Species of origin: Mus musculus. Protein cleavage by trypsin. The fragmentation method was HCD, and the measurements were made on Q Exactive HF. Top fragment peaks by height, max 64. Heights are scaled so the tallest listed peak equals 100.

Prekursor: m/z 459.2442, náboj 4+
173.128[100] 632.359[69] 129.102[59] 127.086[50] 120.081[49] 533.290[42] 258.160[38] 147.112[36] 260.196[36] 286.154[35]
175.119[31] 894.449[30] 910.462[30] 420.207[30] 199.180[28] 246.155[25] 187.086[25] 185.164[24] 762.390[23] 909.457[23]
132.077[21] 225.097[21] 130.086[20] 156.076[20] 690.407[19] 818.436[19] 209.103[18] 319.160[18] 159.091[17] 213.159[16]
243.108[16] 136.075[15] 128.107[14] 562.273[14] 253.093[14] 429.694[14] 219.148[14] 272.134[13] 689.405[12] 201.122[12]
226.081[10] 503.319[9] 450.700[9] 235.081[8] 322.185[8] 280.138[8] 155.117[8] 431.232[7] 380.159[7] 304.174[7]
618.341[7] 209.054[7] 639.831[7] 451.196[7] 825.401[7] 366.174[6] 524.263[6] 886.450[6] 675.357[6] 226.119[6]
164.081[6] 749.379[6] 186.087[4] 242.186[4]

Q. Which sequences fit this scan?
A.
* TVNQLAHALHMDKDLK 99%

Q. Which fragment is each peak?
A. y1 (147.112); y2 (260.196); y4 (503.319); y5 (618.341); y6 (749.379); y7 (886.450); y11++ (639.831); b2 (201.122); y1-H2O (129.102); y1-NH3 (130.086); y2-H2O (242.186); a2 (173.128)